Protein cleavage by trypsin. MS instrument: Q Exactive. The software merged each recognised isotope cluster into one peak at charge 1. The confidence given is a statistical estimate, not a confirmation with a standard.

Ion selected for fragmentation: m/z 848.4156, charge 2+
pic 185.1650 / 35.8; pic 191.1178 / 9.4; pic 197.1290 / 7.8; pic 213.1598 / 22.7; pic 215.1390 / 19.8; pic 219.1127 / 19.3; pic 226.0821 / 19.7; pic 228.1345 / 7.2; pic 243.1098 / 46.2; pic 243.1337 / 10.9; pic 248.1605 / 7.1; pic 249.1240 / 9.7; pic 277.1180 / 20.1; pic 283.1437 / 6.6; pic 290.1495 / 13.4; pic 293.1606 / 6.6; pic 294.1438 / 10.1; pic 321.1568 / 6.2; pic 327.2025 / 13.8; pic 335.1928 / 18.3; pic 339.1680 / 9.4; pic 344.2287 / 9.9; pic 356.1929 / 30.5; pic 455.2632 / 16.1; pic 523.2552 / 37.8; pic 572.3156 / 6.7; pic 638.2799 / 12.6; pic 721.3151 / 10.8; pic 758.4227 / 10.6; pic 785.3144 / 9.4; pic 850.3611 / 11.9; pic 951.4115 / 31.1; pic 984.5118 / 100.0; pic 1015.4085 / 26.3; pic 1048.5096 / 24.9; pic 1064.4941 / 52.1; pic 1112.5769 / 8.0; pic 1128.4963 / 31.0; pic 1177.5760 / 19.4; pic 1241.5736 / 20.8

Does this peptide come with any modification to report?
Yes. The peptide carries the following: oxidation on M9.

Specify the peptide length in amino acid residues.
Length: 15 residues.

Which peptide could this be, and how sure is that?
VINQILTEM(ox)DGMSTK
Posterior probability: 0.99

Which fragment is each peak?
a2 185.17; b2 213.16; y2 248.16; b3 327.20; y3 335.19; INQ internal 356.19; b4 455.26; y5 523.26; y6 638.28; y7-CH4SO 721.32; y7 785.31; y8-CH4SO 850.36; y9-CH4SO 951.41; y9 1015.41; y10-CH4SO 1064.49; y10 1128.50; y11-CH4SO 1177.58; y11 1241.57

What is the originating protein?
Transitional endoplasmic reticulum ATPase (VCP, P55072), residues 600 to 614.